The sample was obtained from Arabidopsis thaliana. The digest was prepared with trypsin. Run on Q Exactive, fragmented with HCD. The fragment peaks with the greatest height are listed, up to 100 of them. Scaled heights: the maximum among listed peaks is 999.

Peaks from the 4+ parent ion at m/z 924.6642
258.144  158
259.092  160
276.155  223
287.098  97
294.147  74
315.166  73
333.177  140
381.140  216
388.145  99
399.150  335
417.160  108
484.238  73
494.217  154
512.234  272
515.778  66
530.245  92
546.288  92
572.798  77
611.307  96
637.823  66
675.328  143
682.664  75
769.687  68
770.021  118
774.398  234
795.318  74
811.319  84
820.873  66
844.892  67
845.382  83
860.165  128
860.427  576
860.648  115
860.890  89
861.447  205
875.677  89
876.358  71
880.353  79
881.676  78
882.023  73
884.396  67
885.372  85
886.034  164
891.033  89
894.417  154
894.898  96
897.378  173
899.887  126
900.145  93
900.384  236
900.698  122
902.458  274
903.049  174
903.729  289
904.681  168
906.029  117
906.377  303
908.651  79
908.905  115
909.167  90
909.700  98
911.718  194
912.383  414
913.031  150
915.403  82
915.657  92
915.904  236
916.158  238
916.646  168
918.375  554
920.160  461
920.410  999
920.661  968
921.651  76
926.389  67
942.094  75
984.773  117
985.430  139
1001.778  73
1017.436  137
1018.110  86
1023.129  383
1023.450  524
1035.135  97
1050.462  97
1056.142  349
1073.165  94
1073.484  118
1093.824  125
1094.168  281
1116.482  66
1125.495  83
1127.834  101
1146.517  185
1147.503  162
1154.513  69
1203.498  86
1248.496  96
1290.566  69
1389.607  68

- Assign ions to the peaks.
  y3 +EGK	333.177
y5 +NV	546.288
y6 +E	675.328
y7 +V	774.398
y8 +Q	902.458
y9++ +K	515.778
y10++ +N	572.798
y15++	844.892
y16++ +V	894.417
y20+++	769.687
y23++ +GTD	1290.566
y26+++ +EDK	984.773
y27+++ +D	1023.129
y28+++ +V	1056.142
y29+++ +L	1093.824
y31+++ +GT	1146.517
b2 +EE	259.092
b4 +GT	417.160
b5 +L	530.245
b13	1389.607
b21++	1154.513
y3-H2O	315.166
b4-H2O	399.150
b5-H2O	512.234
b6-H2O	611.307
b22-NH3++	1203.498
precursor-H2O++++	920.160
precursor-NH3++++	920.410
int(NGD)	287.098
y20+++ isotope	770.021
precursor-NH3++++ isotope	920.661
y29+++ isotope	1094.168

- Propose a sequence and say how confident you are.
  EEGTLVDEDKGTDM(+15.99)DEKVENGDENKQVENVEGK (prob. 98%)

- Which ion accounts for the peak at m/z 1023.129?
  The ion at m/z 1023.129 is y27+++, corresponding to the last 27 residues (DEDKGTDMDEKVENGDENKQVENVEGK), charge 3+.